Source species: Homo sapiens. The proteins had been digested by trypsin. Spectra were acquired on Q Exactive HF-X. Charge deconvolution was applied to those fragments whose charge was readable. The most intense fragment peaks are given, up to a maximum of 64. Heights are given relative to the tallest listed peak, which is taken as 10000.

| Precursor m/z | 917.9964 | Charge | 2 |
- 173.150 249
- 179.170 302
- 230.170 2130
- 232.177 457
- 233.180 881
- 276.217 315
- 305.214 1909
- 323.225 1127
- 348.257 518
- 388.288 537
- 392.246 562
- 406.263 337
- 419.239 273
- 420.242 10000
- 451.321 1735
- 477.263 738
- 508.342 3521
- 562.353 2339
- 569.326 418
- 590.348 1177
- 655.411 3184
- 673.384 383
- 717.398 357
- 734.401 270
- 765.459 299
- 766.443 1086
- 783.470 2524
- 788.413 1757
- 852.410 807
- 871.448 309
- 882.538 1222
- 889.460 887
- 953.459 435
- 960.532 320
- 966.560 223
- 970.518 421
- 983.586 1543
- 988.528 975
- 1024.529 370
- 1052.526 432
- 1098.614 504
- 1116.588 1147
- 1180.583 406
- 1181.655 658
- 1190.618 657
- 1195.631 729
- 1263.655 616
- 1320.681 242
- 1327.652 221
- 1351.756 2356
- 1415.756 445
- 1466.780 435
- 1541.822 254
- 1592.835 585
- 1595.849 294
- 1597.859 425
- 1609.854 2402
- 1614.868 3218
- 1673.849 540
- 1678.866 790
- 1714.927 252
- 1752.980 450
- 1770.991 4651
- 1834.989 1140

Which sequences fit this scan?
#1 (+304.21)-N(+0.98)GIM(+15.99)DTVQFGK(+304.21), probability 0.99

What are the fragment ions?
451.321 y(1) | 508.342 y(2) | 655.411 y(3) | 783.470 y(4) | 882.538 y(5) | 983.586 y(6) | 1098.614 y(7) | 1415.756 y(10) | 420.242 b(1) | 477.263 b(2) | 590.348 b(3) | 852.410 b(5) | 953.459 b(6) | 1052.526 b(7) | 1180.583 b(8) | 1327.652 b(9) | 765.459 y(4)-H2O | 766.443 y(4)-NH3 | 966.560 y(6)-NH3 | 1181.655 y(8)-CH4SO | 1351.756 y(10)-CH4SO | 673.384 b(4)-CH4SO | 788.413 b(5)-CH4SO | 889.460 b(6)-CH4SO | 988.528 b(7)-CH4SO | 1116.588 b(8)-CH4SO | 1263.655 b(9)-CH4SO | 1320.681 b(10)-CH4SO | 392.246 a(1) | 562.353 a(3) | 1024.529 a(7) | 1834.989 parent | 305.214 whole tag

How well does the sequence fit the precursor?
The calculated m/z equals 917.9969; accordingly, the error equals -0.5 ppm.